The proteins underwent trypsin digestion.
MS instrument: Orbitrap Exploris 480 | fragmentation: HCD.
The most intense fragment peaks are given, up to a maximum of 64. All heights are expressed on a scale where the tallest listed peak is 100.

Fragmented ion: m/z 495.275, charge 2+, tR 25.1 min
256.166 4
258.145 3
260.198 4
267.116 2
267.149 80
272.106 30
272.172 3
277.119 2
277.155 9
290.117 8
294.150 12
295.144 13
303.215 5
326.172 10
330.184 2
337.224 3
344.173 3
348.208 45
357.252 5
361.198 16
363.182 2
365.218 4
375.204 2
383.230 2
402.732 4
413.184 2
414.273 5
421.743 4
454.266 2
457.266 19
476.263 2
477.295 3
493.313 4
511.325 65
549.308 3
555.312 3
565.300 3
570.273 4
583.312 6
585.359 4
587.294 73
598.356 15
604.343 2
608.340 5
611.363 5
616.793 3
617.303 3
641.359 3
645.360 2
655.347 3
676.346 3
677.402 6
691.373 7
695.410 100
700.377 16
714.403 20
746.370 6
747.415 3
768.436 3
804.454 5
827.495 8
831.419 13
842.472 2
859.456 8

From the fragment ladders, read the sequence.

Charge 2+ and m/z 495.275 put the neutral mass of the precursor at 988.535 Da.

y series read C-terminus first; origin at water plus a proton (19.018):
y2 260.198: +241.180 = a mass that would fit K + L/I
y3 357.252: +97.054 = P
y4 414.273: +57.021 = G
y5 511.325: +97.052 = P
y6 598.356: +87.031 = S
y7 695.410: +97.054 = P
y8 842.472: +147.062 = F
The whole peptide (MH+) lies 147.07 above the last y ion, matching F

So far the sequence reads FFPSPGP<241.180>, with masses in place of the unread parts.

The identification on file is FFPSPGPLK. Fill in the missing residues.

- LK: calculated 241.179, observed 241.180
The peptide's calculated mass is 988.538 Da.

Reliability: secure, 99%
Fragment matches:
* 260.198 = y2
* 357.252 = y3
* 414.273 = y4
* 511.325 = y5
* 256.166 = y5(2+)
* 598.356 = y6
* 695.410 = y7
* 348.208 = y7(2+)
* 842.472 = y8
* 421.743 = y8(2+)
* 295.144 = b2
* 677.402 = y7-H2O
* 267.149 = a2
* 365.218 = int(PGPL)
* 549.308 = int(PSPGPL)